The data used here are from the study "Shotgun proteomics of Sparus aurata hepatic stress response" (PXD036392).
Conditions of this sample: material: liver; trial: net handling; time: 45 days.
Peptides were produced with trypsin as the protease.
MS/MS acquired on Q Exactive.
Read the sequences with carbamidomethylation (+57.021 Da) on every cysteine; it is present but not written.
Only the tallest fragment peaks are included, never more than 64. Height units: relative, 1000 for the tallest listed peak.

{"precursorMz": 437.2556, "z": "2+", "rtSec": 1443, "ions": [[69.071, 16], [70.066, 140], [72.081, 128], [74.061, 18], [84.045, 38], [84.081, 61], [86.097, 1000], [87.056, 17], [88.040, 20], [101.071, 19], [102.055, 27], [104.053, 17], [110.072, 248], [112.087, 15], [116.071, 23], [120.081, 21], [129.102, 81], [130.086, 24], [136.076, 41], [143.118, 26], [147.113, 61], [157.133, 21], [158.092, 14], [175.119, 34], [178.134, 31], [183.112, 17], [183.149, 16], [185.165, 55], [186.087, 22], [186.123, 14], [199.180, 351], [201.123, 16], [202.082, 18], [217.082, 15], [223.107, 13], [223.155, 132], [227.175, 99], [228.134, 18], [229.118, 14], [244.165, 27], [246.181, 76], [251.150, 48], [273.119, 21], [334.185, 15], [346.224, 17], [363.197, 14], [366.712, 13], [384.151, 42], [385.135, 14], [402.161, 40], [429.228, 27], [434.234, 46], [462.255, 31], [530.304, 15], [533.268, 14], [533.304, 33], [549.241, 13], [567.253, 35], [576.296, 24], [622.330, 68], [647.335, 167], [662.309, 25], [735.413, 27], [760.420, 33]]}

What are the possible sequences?
1. LLANSEVK: 0.99

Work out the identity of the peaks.
y(1): 147.113
y(2): 246.181
y(4): 462.255
y(5): 576.296
y(6): 647.335
y(7): 760.420
b(2): 227.175
y(1)-H2O: 129.102
y(1)-NH3: 130.086
a(2): 199.180
internal AN-CO: 158.092
internal AN: 186.087
internal EV-CO: 201.123
internal NS: 202.082
internal SE: 217.082
internal EV: 229.118
internal ANS: 273.119
internal ANSE: 402.161
immonium V: 72.081
immonium E-H2O: 84.045
immonium K-NH3: 84.081
immonium L/I: 86.097
immonium N: 87.056
immonium E: 102.055